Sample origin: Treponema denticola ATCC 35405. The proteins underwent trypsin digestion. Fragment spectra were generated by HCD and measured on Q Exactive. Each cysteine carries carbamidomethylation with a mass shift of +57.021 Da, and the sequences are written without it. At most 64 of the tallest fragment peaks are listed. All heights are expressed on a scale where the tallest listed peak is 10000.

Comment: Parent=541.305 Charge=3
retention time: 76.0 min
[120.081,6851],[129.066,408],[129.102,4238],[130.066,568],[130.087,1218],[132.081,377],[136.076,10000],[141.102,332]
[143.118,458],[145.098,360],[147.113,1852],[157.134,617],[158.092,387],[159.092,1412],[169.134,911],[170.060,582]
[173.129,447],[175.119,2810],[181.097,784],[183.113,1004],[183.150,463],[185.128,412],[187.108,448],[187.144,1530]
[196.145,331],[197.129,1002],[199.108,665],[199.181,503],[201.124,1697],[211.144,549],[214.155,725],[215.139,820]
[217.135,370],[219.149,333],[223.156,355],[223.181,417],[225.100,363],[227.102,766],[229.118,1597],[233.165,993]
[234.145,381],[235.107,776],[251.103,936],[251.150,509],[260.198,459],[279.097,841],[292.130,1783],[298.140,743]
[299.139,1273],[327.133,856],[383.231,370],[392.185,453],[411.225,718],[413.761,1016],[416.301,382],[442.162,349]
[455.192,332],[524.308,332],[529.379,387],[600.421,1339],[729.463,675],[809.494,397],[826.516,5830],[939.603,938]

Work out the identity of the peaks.
imm Y	136.08
y1-NH3	158.09
y1	175.12
a2	201.12
b2	229.12
internal-PEA	298.14
b3	392.19
internal-IPEA	411.23
y7 2+	413.76
y3	416.30
internal-DYY	442.16
internal-YYQ	455.19
internal-PEALL	524.31
y4	529.38
y5	600.42
y6	729.46
y7-NH3	809.49
y7	826.52
y8	939.60

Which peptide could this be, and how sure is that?
IDYYQIPEALLKR [0.99]

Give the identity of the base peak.
m/z 136.076 is labelled imm Y, which refers to the immonium ion of tyrosine.

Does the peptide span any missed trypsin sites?
Cleavage was missed after K12, for a total of 1.

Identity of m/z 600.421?
The peak at m/z 600.421 is assigned to y5, which represents the last 5 residues (ALLKR), charge 1+.

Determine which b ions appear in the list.
b2 and b3.